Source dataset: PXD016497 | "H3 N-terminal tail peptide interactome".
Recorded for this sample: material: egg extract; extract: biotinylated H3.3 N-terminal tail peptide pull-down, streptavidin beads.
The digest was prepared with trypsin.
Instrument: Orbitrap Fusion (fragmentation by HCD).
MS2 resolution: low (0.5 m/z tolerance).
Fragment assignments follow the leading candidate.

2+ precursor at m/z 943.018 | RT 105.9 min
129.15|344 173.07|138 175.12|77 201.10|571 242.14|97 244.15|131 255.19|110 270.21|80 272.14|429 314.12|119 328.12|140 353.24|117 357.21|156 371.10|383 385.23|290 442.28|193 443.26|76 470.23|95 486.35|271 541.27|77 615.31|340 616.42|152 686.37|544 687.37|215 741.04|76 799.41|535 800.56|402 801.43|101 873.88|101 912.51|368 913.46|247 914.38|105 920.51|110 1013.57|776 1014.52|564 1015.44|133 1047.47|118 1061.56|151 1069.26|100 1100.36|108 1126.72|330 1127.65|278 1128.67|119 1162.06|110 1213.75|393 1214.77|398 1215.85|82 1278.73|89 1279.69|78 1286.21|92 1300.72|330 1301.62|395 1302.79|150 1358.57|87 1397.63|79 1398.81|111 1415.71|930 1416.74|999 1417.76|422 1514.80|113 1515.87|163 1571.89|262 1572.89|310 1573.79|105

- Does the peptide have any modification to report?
  Modifications to report: none.

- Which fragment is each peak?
  175.12 y1 +R
272.14 y2 +P
385.23 y3 +L
486.35 y4 +T
615.31 y5 +E
686.37 y6 +A
799.41 y7 +L
912.51 y8 +L
1013.57 y9 +T
1126.72 y10 +L
1213.75 y11 +S
1300.72 y12 +S
1415.71 y13 +D
1514.80 y14 +V
1571.89 y15 +G
201.10 b2 +AE
314.12 b3 +I
371.10 b4 +G
470.23 b5 +V
255.19 y2-NH3
1397.63 y13-H2O
1398.81 y13-NH3
353.24 b4-H2O
173.07 a2
442.28 a5
616.42 y5+i
687.37 y6+i
913.46 y8+i
1014.52 y9+i
1127.65 y10+i
1416.74 y13+i
1572.89 y15+i

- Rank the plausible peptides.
  AEIGVDSSLTLLAETLPR
Probability correct: 99%

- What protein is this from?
  TRPM8 channel-associated factor homolog (LOC108711268, A0A1L8GZZ1), residues 89 to 106.

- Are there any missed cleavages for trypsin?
  No missed cleavages.

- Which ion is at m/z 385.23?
  m/z: 385.23 | Ion: y3 | Description: the last 3 residues (LPR), charge 1+